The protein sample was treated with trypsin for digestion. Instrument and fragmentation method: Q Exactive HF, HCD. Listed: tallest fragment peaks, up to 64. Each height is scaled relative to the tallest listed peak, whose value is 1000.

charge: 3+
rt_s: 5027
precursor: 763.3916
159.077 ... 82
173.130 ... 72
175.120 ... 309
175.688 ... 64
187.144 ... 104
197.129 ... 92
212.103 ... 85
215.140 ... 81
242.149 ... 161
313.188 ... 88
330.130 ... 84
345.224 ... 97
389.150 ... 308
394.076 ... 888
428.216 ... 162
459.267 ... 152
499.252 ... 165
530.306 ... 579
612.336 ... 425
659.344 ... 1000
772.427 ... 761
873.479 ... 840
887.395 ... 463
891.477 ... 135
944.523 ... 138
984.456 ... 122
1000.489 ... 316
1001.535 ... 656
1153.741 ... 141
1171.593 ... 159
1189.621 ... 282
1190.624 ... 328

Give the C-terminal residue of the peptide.
Arginine, written R.

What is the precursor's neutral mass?
It comes to 2287.153 Da, via (m/z − 1.00728) × 3.

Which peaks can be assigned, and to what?
TG internal 159.077, y1+ 175.120, TL-CO internal 187.144, TL-H2O internal 197.129, TL internal 215.140, b3+ 242.149, b4+ 313.188, y3+ 345.224, IC(cam)D internal 389.150, b5+ 428.216, y4+ 459.267, b6+ 499.252, y5+ 530.306, b7+ 612.336, y6+ 659.344, y7+ 772.427, y8+ 873.479, b9+ 887.395, y9+ 944.523, b10+ 1000.489, y10+ 1001.535, y12-H2O+ 1171.593, y12+ 1189.621, y12+ isotope 1190.624

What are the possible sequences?
AGLADAIC(cam)DLVSTGATLEANGLR, 99%

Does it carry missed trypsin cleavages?
Missed cleavages: none.

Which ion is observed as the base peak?
The peak at m/z 659.344 belongs to y6+, i.e. the last 6 residues (EANGLR), charge 1+.